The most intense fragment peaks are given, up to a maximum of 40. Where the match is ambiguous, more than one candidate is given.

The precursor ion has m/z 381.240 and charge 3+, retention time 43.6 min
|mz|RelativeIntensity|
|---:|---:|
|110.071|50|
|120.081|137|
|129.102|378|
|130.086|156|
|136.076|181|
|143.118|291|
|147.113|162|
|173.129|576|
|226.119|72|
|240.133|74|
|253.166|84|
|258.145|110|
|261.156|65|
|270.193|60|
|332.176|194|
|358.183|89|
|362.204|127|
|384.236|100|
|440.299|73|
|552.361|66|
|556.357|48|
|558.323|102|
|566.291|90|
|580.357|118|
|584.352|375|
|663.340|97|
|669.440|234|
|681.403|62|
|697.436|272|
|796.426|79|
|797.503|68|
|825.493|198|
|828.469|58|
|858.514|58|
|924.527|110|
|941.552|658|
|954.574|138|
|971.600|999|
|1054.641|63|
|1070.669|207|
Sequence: AVLRVAGSLQK (confident)
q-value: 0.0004
Taxon: Homo sapiens
Observed mass: 1140.698 Da
Order taken from the database: V5-Q10
Peak assignments: y1-H2O+ at 129.10 | y1-NH3+ at 130.09 | a2+ at 143.12 | y1+ at 147.11 | y2-NH3+ at 258.15 | internal RVAG at 384.24 | b4+ at 440.30 | y8+ at 858.51 | y9-NH3+ at 954.57 | y9+ at 971.60 | y10+ at 1070.67
Likely also present: SILRNPVTNK, charge 3, m/z 381.23; its peaks: y2+ at 261.16 | y3+ at 362.20 | y5+ at 558.32 | b5+ at 584.35 | b6+ at 681.40 | y7+ at 828.47 | y8+ at 941.55 | y9+ at 1054.64

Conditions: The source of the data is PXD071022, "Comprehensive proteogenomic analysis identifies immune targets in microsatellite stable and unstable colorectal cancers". The sample comes from Homo sapiens. Conditions of this sample: material: primary tumor tissue (colon); clinical group: colorectal adenocarcinoma; extract: HLA class I peptides (W6/32 immunoprecipitation). No digest: the peptides were measured without adding a protease. Acquisition was done on Orbitrap Ascend.